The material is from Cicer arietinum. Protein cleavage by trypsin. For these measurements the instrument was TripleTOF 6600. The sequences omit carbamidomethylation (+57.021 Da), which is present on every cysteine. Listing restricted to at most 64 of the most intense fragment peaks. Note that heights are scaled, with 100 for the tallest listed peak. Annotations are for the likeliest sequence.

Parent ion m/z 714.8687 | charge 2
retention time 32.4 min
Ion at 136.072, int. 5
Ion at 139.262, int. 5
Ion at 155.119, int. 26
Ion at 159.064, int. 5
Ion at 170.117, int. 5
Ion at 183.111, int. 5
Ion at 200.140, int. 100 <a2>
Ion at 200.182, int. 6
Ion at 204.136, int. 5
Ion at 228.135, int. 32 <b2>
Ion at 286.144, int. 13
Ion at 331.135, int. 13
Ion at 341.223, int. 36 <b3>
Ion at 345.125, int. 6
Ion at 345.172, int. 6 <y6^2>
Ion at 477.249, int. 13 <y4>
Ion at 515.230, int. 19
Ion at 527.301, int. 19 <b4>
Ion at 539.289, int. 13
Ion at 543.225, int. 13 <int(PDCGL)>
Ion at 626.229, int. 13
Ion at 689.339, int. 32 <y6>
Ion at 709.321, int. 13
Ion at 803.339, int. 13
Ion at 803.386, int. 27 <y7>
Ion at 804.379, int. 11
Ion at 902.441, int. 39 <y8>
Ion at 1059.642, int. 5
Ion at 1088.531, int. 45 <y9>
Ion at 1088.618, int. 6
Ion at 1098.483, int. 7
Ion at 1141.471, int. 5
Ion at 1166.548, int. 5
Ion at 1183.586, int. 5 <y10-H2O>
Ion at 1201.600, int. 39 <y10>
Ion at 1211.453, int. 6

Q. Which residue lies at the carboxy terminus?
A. Lysine, written K.

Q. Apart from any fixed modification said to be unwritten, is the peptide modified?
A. No, none to report.

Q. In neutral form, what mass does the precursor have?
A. The calculation (m/z − 1.00728) × 2 returns 1427.723 Da.

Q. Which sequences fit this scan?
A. NILWVNPDCGLK (99%)

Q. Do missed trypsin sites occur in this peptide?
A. No.

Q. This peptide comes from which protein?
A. 5-methyltetrahydropteroyltriglutamate--homocysteine S-methyltransferase (LOC101497095, A0A1S2YAN9), residues 766 to 777; it is shared, with other genes numbering 2.

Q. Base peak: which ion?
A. The signal at m/z 200.140 is annotated a2: the first 2 residues (NI), charge 1+, minus CO.